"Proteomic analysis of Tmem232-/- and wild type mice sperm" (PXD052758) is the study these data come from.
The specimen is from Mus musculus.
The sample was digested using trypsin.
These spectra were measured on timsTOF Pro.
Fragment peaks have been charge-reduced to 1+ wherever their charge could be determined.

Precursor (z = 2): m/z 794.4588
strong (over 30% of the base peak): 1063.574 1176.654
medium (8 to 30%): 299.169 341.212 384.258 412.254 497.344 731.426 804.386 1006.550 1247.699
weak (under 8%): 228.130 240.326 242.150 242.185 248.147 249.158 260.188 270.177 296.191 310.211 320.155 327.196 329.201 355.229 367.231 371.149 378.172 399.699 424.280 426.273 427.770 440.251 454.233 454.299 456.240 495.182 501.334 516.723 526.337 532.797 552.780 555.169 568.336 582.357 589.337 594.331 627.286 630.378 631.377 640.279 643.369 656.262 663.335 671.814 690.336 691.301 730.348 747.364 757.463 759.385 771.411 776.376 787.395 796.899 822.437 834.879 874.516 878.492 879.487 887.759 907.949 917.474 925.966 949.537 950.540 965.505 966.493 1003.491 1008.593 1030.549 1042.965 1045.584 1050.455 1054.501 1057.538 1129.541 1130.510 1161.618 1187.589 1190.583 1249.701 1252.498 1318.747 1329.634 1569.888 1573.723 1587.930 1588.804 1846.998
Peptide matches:
1) IGVAAIGGAFTEQILK 0.99
Modifications: none
Molecular formula: C73H122N18O21
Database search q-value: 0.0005
Taxon: Mus musculus
Peptide ends: one end was not made by the enzyme
Peak annotations:
242.150 → internal QI
242.185 → a3
270.177 → b3
299.169 → internal GVAA
341.212 → b4
355.229 → internal QIL
384.258 → a5
412.254 → b5
501.334 → y4
582.357 → b7
630.378 → y5
731.426 → y6
878.492 → y7
949.537 → y8
1006.550 → y9
1063.574 → y10
1176.654 → y11
1247.699 → y12
1318.747 → y13